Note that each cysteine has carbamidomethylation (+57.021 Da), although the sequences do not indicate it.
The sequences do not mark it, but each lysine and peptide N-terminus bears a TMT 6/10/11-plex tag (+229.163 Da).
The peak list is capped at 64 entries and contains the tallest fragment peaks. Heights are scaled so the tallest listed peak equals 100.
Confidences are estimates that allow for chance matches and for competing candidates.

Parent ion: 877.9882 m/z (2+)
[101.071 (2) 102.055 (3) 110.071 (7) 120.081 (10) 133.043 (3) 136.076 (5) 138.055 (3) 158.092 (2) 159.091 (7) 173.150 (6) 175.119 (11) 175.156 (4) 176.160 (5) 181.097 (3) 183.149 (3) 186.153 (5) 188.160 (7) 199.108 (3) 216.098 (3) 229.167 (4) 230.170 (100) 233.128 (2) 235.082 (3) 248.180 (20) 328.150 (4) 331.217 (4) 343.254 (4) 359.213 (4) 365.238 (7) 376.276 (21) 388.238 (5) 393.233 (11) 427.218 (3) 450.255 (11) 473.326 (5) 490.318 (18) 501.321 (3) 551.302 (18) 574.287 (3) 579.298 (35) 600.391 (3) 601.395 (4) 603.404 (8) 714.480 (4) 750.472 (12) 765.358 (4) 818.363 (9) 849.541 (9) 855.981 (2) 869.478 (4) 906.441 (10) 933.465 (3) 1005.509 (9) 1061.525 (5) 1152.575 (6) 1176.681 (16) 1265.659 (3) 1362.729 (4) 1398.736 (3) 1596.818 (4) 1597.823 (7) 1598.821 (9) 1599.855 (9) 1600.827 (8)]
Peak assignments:
* 376.276 = y1 +K
* 490.318 = y2 +N
* 603.404 = y3 +I
* 750.472 = y4 +F
* 849.541 = y5 +V
* 1176.681 = y8 +PTE
* 393.233 = b1 +Y
* 450.255 = b2 +G
* 579.298 = b3 +E
* 906.441 = b6 +PTE
* 1005.509 = b7 +V
* 1152.575 = b8 +F
* 1265.659 = b9 +I
* 365.238 = a1
* 551.302 = a3
* 869.478 = precursor-NH3^2
* 181.097 = internal PT-H2O
* 199.108 = internal PT
* 328.150 = internal EPT
* 427.218 = internal PTEV
* 574.287 = internal PTEVF
* 102.055 = E immonium
* 120.081 = F immonium
* 136.076 = Y immonium
* 230.170 = intact tag
Ranking:
* YGEPTEVFINK	secure, 99%
PTMs: only the fixed ones
Elemental formula: C76[13C]8H129N15[15N]2O23
Share of listed intensity explained: 63%
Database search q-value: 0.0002
Observed mass: 1753.962 Da

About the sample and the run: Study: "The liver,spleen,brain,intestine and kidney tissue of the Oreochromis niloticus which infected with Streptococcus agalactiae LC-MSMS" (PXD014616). The analysed material came from Oreochromis niloticus niloticus. Conditions of this sample: fraction: 10. Protease: trypsin. For these measurements the instrument was Q Exactive and fragmentation was done by HCD.